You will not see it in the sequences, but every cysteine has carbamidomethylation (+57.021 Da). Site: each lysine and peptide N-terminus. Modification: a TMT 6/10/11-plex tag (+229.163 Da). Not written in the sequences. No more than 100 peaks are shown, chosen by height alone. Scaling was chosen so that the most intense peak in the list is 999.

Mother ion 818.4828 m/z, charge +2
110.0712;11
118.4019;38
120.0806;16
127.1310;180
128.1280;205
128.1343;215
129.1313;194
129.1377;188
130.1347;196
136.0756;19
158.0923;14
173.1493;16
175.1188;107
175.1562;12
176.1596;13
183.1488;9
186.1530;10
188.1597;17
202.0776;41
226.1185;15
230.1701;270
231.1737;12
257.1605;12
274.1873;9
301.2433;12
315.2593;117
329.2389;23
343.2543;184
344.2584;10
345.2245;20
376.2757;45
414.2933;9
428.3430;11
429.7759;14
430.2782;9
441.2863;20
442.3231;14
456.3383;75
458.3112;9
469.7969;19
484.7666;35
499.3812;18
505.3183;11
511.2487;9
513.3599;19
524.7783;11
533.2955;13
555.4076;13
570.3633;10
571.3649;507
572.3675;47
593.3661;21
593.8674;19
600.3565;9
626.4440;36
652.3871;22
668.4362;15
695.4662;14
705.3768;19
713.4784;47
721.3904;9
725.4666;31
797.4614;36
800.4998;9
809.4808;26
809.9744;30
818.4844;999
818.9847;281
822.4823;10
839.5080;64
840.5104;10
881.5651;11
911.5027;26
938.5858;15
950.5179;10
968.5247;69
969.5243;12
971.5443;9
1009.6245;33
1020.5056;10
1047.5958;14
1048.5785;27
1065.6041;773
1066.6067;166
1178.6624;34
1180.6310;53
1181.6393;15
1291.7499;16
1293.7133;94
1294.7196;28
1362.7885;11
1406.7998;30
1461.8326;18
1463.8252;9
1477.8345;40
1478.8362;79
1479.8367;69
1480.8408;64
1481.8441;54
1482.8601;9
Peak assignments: y1 +R at 175.1188; y2 +V at 274.1873; y3 +A at 345.2245; y4 +I at 458.3112; y7 +GPL at 725.4666; y8 +N at 839.5080; y10 +PE at 1065.6041; y11 +N(deam) at 1180.6310; y12 +L at 1293.7133; b1 +I at 343.2543; b2 +L at 456.3383; b3 +N(deam) at 571.3649; b5 +PE at 797.4614; b6 +N at 911.5027; b7 +G at 968.5247; b9 +PL at 1178.6624; b10 +I at 1291.7499; b11 +A at 1362.7885; y1-NH3 at 158.0923; y2-NH3 at 257.1605; y4-NH3 at 441.2863; y8-NH3 at 822.4823; y10-H2O at 1047.5958; y10-NH3 at 1048.5785; b7-H2O at 950.5179; a1 at 315.2593; a2 at 428.3430; parent-H2O 2+ at 809.4808; parent-NH3 2+ at 809.9744; parent 2+ at 818.4844; tag ion at 230.1701; reporter ion at 127.1310; reporter ion at 128.1280; reporter ion at 128.1343; reporter ion at 129.1313; reporter ion at 129.1377; reporter ion at 130.1347; tag ion isotope at 231.1737; b1 isotope at 344.2584; b3 isotope at 572.3675; parent 2+ isotope at 818.9847; y8 isotope at 840.5104; b7 isotope at 969.5243; y10 isotope at 1066.6067; y11 isotope at 1181.6393; y12 isotope at 1294.7196
Candidates:
1) ILN(deam)PENGPLIAVR (0.99)
Modified residues: deamidation on N3
Mass error: -2.9 ppm
Backbone bonds with an ion: 10 of 12
Protein: FAD-binding dehydrogenase (EU348_07765, A0A411DL24)
Order not shown by the fragments: P4-E5, P8-L9

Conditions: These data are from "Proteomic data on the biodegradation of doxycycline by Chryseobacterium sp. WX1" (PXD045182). The biological material was derived from Chryseobacterium sp. P567. Sample conditions: strain: WX1; material: cells; time: 24 h; medium: doxycycline degradation medium. The protease here was trypsin. How were the spectra acquired? On Orbitrap Exploris 480, using HCD.